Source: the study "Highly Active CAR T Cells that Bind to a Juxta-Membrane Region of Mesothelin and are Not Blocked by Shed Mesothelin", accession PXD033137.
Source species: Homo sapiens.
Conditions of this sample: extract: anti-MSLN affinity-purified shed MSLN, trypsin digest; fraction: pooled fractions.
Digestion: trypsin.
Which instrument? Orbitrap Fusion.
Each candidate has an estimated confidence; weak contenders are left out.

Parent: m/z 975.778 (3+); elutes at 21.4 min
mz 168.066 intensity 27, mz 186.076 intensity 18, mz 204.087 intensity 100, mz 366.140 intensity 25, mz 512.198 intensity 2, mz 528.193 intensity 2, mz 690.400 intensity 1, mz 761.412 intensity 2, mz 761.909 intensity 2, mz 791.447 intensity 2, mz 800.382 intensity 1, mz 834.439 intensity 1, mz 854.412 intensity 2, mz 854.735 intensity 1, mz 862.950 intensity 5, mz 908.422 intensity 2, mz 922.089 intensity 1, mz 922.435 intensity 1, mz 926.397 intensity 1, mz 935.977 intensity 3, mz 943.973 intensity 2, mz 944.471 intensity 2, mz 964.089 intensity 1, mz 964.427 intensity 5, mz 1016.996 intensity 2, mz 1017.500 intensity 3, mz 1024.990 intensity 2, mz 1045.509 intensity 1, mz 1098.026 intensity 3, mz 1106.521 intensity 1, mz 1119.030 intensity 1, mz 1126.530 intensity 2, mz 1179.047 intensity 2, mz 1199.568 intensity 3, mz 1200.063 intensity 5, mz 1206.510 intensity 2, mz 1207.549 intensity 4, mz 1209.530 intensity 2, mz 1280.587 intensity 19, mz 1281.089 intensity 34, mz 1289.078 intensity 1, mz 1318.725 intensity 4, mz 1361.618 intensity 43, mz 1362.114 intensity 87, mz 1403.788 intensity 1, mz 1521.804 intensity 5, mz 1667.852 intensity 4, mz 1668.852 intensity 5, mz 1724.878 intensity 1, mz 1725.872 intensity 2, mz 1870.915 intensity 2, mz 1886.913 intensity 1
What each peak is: y6 690.400; y7 791.447; ox HexNAc-2H2O 168.066; ox HexNAc-H2O 186.076; ox HexNAc 204.087; ox HexHexNAc 366.140; ox HexHexNAcFuc 512.198; ox Hex2HexNAc 528.193; Y1^2+ 761.412; Y1+Fuc^2+ 834.439; Y2^2+ 862.950; Y2+Fuc^2+ 935.977; Y3^2+ 943.973; Y4^2+ 1024.990; Y0 1318.725; Y1 1521.804; Y1+Fuc 1667.852; Y2 1724.878; Y3 1886.913; Y1^2+ isotope 761.909; Y3^2+ isotope 944.471; Y1+Fuc isotope 1668.852; Y2 isotope 1725.872
Match: KWN[Glycan:HexNAc4Hex4Fuc1]VTSLETLK
Conf.: high, 90%
Also possible: none close
PTMs: an N-glycan of composition HexNAc4Hex4Fuc1 on N3
Explained intensity: 48%
Bonds covered: 2 of 10
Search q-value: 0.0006
Taxon: Homo sapiens
Observed mass: 2924.312 Da
Order taken from the database: K1-V4, S6-K11